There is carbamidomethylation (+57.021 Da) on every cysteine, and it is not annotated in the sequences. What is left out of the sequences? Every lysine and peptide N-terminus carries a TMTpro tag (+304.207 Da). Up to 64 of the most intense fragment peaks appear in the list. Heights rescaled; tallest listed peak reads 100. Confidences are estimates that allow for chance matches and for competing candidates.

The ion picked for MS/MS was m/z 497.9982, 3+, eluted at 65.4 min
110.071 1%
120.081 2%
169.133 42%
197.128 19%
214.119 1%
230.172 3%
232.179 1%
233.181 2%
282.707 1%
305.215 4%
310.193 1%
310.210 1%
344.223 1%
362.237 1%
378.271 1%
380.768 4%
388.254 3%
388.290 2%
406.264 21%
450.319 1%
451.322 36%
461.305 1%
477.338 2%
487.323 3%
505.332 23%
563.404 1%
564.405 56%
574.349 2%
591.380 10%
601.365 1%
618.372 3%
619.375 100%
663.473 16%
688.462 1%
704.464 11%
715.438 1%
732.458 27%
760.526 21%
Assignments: 169.133 (internal-PV-CO), 197.128 (internal-PV), 214.119 (internal-VN), 282.707 (y2(2+)), 305.215 (tag ion), 378.271 (a1), 380.768 (y4(2+)), 406.264 (b1), 451.322 (y1), 477.338 (a2), 487.323 (b2-H2O), 505.332 (b2), 564.405 (y2), 591.380 (a3), 601.365 (b3-H2O), 619.375 (b3), 663.473 (y3), 704.464 (a4), 715.438 (b4-NH3), 732.458 (b4), 760.526 (y4)
First choice: TVNIPVLK (prob. 99%)
Modified residues: only the fixed ones
Elemental formula: C57[13C]14H124N12[15N]4O17
Explained intensity: 93%
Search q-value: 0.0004
Species: Homo sapiens
Precursor neutral mass: 1490.973 Da

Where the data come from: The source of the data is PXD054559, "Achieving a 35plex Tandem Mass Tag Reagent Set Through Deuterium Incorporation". Sample from Homo sapiens. The study extends TMTpro isobaric tagging to a 35-plex set by adding deuterium-containing reporter variants, normalising non-deuterated and deuterated channels as separate sub-plexes joined by a bridge channel. The approach was applied to compare protein expression between human cell lines and to a cysteine chemoproteomics experiment for compounds binding Pin1 cysteine-113. Sample details: material: cells. Cleavage enzyme: trypsin. Fragmentation used: HCD.